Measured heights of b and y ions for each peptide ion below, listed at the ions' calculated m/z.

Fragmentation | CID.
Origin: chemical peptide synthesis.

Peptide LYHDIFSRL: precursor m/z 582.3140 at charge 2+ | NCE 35
265.124|1% = b4++
277.155|1% = b2
288.203|1% = y2
318.197|1% = y5++
375.235|4% = y3
395.200|1% = b6++
414.214|11% = b3
438.716|1% = b7++
444.240|100% = y7++
516.767|19% = b8++
522.303|17% = y4
525.772|19% = y8++
529.241|7% = b4
635.388|17% = y5
642.325|7% = b5
750.414|31% = y6
789.393|2% = b6
876.425|1% = b7
887.473|12% = y7
1032.526|1% = b8
1050.537|1% = y8

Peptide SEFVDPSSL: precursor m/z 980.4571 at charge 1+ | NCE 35
306.166|1% = y3
364.150|6% = b3
403.219|100% = y4
463.219|4% = b4
518.246|48% = y5
578.246|22% = b5
617.314|12% = y6
675.298|3% = b6
762.330|30% = b7
764.383|34% = y7
849.362|85% = b8
893.425|1% = y8

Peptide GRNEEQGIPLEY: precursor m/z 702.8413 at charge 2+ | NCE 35
214.130|1% = b2
311.124|3% = y2
328.173|1% = b3
357.662|1% = b6++
386.173|1% = b7++
424.208|1% = y3
442.715|1% = b8++
457.215|1% = b4
491.241|1% = b9++
521.261|78% = y4
547.783|2% = b10++
586.258|2% = b5
612.304|29% = b11++
634.345|1% = y5
674.331|1% = y11++
691.366|1% = y6
714.317|3% = b6
771.338|1% = b7
819.425|1% = y7
884.422|100% = b8
948.467|1% = y8
981.475|1% = b9
1077.510|1% = y9
1094.559|6% = b10
1191.553|1% = y10
1223.601|1% = b11
1347.654|1% = y11